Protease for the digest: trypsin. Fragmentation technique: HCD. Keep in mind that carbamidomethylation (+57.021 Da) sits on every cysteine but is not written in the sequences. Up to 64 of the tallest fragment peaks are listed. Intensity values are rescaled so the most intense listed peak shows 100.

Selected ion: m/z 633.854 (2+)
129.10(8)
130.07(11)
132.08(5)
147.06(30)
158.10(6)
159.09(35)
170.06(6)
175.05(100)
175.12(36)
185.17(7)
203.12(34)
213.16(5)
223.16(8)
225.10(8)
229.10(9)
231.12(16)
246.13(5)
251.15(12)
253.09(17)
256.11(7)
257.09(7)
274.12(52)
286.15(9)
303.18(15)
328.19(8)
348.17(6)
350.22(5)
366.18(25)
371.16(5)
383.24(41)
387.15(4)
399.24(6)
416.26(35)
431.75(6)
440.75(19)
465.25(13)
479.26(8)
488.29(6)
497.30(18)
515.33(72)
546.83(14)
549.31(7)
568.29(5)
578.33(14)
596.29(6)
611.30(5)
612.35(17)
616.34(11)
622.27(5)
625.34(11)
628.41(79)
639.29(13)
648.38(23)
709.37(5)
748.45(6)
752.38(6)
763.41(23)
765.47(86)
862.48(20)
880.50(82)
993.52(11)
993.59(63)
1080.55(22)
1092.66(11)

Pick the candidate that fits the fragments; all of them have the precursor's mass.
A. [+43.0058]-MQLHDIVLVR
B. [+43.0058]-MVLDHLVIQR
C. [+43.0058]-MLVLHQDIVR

Answer: B

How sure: secure, 99%
Identified fragments:
a1	147.06
b1	175.05
y1	175.12
int(VL-CO)	185.17
int(VL)	213.16
int(HL-CO)	223.16
int(DH-CO)	225.10
a2	246.13
int(HL)	251.15
int(DH)	253.09
b2-H2O	256.11
b2	274.12
y2-NH3	286.15
y2	303.18
int(VLD)	328.19
int(HLV)	350.22
int(LDH)	366.18
y6++	383.24
y3-NH3	399.24
y3	416.26
y7-H2O++	431.75
y7++	440.75
int(VLDH)	465.25
int(LDHL)	479.26
y8-H2O++	488.29
y8++	497.30
y4	515.33
y9++	546.83
a5	611.30
p-NH3++	625.34
y5	628.41
b5	639.29
y6-NH3	748.45
b6	752.38
y6	765.47
y7	880.50
y8	993.59
y9	1092.66